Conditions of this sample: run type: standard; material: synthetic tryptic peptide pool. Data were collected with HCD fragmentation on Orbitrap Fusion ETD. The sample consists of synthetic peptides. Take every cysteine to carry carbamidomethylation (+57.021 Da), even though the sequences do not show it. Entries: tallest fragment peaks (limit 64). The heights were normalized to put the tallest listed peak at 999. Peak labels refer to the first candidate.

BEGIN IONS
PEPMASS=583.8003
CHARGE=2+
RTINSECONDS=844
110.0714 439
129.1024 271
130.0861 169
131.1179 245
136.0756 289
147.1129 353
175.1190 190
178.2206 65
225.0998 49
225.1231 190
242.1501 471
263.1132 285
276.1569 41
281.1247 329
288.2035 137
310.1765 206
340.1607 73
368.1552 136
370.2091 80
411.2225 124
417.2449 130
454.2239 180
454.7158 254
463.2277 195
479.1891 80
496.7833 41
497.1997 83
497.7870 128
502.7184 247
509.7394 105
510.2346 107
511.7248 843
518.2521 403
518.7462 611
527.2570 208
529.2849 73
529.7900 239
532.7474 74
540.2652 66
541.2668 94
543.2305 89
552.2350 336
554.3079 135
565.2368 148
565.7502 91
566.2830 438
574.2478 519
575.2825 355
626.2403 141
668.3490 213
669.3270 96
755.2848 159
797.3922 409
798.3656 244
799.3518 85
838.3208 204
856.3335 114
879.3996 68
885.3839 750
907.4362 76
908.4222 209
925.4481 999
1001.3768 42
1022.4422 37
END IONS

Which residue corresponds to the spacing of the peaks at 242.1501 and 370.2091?
The gap is 128.0590, which matches glutamine (Q), residue mass 128.0586.

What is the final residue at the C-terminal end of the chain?
R, that is, arginine.

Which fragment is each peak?
| m/z | ion |
|---|---|
| 110.0714 | imm. H |
| 175.1190 | y1 |
| 225.1231 | b2-NH3 |
| 242.1501 | b2 |
| 288.2035 | y2 |
| 370.2091 | b3 |
| 417.2449 | y3 |
| 454.2239 | y7-H2O++ |
| 454.7158 | y7-NH3++ |
| 463.2277 | y7++ |
| 518.2521 | y8-H2O++ |
| 518.7462 | y8-NH3++ |
| 527.2570 | y8++ |
| 554.3079 | y4 |
| 575.2825 | parent-NH3++ |
| 668.3490 | y5 |
| 797.3922 | y6 |
| 879.3996 | b7 |
| 907.4362 | y7-H2O |
| 908.4222 | y7-NH3 |
| 925.4481 | y7 |

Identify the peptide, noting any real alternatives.
- LQQENHELR (secure, 99%)

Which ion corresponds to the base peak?
The ion y7 accounts for m/z 925.4481: the last 7 residues (QENHELR), charge 1+.